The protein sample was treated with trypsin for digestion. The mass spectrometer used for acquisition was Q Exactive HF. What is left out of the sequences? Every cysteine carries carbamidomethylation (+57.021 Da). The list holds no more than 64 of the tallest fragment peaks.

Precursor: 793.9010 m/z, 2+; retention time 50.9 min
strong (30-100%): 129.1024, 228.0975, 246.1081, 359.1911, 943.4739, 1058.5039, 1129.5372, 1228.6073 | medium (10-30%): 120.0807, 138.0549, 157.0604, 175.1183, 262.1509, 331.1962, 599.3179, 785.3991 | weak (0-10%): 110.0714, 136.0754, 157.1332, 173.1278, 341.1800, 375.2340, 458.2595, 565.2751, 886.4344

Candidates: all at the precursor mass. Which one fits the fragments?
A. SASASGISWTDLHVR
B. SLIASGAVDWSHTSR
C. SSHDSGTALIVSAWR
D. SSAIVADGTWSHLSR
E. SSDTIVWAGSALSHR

The answer is D. Count the b and y ions that match: 2 for A, 3 for B, 1 for C, 13 for D and 1 for E.

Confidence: 99%
Assigned peaks:
175.12	y1
262.15	y2
375.23	y3
599.32	y5
785.40	y6
943.47	y8
1058.50	y9
1129.54	y10
565.28	y10^2+
1228.61	y11
246.11	b3
359.19	b4
458.26	b5
157.06	b2-H2O
228.10	b3-H2O
341.18	b4-H2O
331.20	a4
110.07	Imm-H